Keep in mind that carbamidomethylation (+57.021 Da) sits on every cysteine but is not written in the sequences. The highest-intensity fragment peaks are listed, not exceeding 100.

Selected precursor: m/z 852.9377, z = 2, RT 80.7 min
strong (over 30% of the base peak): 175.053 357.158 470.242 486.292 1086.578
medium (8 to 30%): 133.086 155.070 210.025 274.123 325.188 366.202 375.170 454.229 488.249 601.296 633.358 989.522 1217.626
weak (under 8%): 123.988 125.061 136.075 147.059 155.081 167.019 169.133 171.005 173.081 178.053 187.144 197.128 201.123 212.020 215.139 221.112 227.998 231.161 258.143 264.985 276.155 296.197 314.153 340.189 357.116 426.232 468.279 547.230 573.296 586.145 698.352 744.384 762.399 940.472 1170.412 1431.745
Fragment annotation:
a1	147.059
PV-28 internal	169.133
b1	175.053
TL-28 internal	187.144
PV internal	197.128
VT internal	201.123
TL internal	215.139
y2-18	258.143
b2	274.123
y2	276.155
PVQ internal	325.188
b3-18	357.158
b3	375.170
PVQE internal	454.229
y4-18	468.279
b4-18	470.242
y4	486.292
b4	488.249
PVQEF internal	601.296
y5	633.358
PVQEFP internal	698.352
y6-18	744.384
y6	762.399
y8	989.522
y9	1086.578
y10	1217.626
y12	1431.745
Best candidate: (+43.01)-MVTLMPVQEFPIEK (very likely, 90%)
Formula: C77H125N17O22S2 | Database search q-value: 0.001 | Protein's organism: Arabidopsis thaliana | Precursor neutral mass: 1703.861 Da

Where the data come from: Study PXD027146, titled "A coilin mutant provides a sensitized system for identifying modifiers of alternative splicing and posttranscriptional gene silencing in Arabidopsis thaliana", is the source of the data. The sample was obtained from Arabidopsis thaliana. Experimental condition: strain: Col-0; material: seedlings; time: 2 weeks old. Digestion was done with trypsin. The mass spectrometer used was Q Exactive, with HCD as the fragmentation method.